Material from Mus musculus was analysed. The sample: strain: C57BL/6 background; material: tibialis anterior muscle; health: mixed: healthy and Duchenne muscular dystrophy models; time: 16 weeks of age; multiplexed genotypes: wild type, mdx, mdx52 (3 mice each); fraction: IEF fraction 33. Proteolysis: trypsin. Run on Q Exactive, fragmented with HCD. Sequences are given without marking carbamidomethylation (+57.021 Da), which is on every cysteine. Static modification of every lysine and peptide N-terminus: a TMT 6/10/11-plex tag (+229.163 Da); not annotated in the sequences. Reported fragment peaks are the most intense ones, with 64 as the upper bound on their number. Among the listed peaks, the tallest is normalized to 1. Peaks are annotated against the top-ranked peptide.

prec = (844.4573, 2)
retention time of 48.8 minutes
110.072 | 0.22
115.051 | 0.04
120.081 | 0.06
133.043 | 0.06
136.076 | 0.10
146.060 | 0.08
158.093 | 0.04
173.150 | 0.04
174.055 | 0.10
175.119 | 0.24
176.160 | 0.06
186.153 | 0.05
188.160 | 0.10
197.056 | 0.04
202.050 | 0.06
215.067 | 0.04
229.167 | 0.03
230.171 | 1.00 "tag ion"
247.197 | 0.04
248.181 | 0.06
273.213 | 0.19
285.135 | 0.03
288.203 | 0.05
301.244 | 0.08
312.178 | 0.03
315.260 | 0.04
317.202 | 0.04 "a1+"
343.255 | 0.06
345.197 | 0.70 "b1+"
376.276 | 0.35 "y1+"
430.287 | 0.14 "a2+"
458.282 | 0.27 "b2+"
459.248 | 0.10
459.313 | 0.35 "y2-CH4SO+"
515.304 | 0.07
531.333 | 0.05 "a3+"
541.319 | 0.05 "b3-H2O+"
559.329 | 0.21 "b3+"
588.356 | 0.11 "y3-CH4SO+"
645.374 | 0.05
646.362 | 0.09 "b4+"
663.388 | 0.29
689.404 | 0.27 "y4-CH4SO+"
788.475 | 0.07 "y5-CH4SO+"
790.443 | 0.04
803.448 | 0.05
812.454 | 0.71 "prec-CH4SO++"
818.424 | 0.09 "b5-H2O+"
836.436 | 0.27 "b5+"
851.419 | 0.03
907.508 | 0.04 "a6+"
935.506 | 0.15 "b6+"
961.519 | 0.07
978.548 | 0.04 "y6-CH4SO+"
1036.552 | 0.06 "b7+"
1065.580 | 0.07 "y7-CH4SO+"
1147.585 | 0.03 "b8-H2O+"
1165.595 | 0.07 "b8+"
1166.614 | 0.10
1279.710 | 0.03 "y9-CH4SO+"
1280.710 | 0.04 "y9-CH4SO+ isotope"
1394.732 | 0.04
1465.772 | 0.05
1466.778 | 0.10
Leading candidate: DLTSW[+3.9949]VTEM[+15.9949]K - highly likely, 90%
Elemental formula: C68[13C]8H124N14[15N]2O24S
Calculated mass: 1686.8904 Da
Backbone bonds with an ion: 9 of 9
Species: Mus musculus
Precursor neutral mass: 1686.900 Da